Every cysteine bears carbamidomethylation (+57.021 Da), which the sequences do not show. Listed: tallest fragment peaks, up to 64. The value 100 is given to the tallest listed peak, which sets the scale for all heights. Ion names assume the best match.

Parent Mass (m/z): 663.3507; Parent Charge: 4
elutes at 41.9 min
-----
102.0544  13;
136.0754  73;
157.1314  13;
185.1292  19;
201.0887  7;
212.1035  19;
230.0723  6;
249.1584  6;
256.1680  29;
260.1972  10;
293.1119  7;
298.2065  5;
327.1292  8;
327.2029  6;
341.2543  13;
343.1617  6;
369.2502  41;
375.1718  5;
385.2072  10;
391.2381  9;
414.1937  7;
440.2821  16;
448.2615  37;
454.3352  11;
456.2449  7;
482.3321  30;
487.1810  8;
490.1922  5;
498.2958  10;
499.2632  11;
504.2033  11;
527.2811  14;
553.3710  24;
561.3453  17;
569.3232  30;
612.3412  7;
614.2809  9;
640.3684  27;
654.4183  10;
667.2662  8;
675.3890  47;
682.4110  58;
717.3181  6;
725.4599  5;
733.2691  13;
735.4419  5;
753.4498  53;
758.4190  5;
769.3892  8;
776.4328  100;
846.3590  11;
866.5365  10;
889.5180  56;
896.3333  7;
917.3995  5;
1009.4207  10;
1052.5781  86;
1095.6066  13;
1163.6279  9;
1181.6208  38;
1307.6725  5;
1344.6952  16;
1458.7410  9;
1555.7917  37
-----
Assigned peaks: 260.1972 = y2, 391.2381 = y3, 448.2615 = y4, 561.3453 = y5, 675.3890 = y6, 776.4328 = y7, 889.5180 = y8, 1052.5781 = y9, 1181.6208 = y10, 1344.6952 = y11, 1458.7410 = y12, 1555.7917 = y13, 185.1292 = b2, 256.1680 = b3, 369.2502 = b4, 482.3321 = b5, 553.3710 = b6, 682.4110 = b7, 753.4498 = b8, 866.5365 = b9, 1095.6066 = b11, 758.4190 = y7-H2O, 1163.6279 = y10-H2O, 769.3892 = y13-H2O 2+, 735.4419 = b8-H2O, 157.1314 = a2, 341.2543 = a4, 654.4183 = a7, 725.4599 = a8, 201.0887 = int. AE, 212.1035 = int. PN, 293.1119 = int. YE, 327.1292 = int. NDP, 343.1617 = int. LND, 385.2072 = int. IAEA, 490.1922 = int. DPNY, 102.0544 = immonium E, 136.0754 = immonium Y
Plausible peptides: {"LAALIAEALNDPNYEYLTNLGMLK": 0.99}
Mods: none; Chemical formula: C120H192N28O37S; Calculated monoisotopic mass: 2649.3724 Da; Intensity explained: 79%; Cleavages seen: 20 of 23; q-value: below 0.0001

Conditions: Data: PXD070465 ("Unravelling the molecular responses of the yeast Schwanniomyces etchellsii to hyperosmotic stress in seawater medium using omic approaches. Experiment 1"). The sample: organism: Schwanniomyces etchellsii; strain: CECT 11406; material: yeast cells. Enzymatic digestion was performed using trypsin. The instrument in this experiment was TripleTOF 6600+.